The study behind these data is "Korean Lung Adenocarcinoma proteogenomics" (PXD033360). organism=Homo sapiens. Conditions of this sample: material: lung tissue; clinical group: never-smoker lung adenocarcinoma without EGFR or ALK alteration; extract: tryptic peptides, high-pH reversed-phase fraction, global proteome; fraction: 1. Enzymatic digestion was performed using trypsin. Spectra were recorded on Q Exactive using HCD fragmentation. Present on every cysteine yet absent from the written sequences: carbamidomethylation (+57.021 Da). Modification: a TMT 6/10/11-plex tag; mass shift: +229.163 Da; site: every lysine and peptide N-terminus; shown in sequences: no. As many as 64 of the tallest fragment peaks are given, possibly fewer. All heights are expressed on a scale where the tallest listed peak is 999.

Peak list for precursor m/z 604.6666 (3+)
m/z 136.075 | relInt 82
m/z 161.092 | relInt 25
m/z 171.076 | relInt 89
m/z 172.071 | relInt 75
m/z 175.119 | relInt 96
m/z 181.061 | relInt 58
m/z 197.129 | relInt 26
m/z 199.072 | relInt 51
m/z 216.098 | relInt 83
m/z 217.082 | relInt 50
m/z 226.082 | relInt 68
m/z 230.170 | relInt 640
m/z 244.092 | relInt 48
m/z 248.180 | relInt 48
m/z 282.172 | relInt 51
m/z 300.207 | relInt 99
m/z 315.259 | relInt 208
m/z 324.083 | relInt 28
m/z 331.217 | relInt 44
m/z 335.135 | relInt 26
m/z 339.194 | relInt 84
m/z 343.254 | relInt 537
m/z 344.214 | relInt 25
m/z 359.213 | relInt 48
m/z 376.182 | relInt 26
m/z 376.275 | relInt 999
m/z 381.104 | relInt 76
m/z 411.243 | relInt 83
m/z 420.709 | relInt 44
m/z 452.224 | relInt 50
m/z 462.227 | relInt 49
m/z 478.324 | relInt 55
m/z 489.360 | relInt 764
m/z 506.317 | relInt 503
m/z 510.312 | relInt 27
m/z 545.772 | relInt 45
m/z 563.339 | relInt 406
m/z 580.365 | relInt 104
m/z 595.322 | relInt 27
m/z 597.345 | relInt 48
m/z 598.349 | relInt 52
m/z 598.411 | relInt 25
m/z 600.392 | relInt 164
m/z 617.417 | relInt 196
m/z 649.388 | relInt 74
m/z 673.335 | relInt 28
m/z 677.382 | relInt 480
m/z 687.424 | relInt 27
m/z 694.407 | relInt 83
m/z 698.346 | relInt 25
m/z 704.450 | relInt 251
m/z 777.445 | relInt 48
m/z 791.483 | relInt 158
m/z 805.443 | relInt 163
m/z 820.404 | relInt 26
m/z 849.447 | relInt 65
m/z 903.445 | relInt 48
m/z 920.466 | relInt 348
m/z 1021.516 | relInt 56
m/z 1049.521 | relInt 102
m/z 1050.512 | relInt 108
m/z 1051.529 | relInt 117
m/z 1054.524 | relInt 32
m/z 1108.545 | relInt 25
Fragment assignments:
* 376.275 = y1 +K
* 489.360 = y2 +L
* 617.417 = y3 +Q
* 704.450 = y4 +S
* 791.483 = y5 +S
* 343.254 = b1 +I
* 506.317 = b2 +Y
* 563.339 = b3 +G
* 677.382 = b4 +N
* 805.443 = b5 +Q
* 920.466 = b6 +D
* 1021.516 = b7 +T
* 1108.545 = b8 +S
* 600.392 = y3-NH3
* 687.424 = y4-NH3
* 344.214 = y4-NH3++
* 903.445 = b6-NH3
* 315.259 = a1
* 478.324 = a2
* 649.388 = a4
* 777.445 = a5
* 172.071 = internal GN
* 199.072 = internal DT-H2O
* 216.098 = internal SQ
* 217.082 = internal DT
* 244.092 = internal QD
* 335.135 = internal YGN
* 136.075 = Y immonium
* 230.170 = whole tag
Proposed peptides:
- IYGNQDTSSQLK | 99%
Monoisotopic mass: 1810.9831 Da; Share of listed intensity explained: 77%; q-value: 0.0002; Organism: Homo sapiens; Order not shown by the fragments: none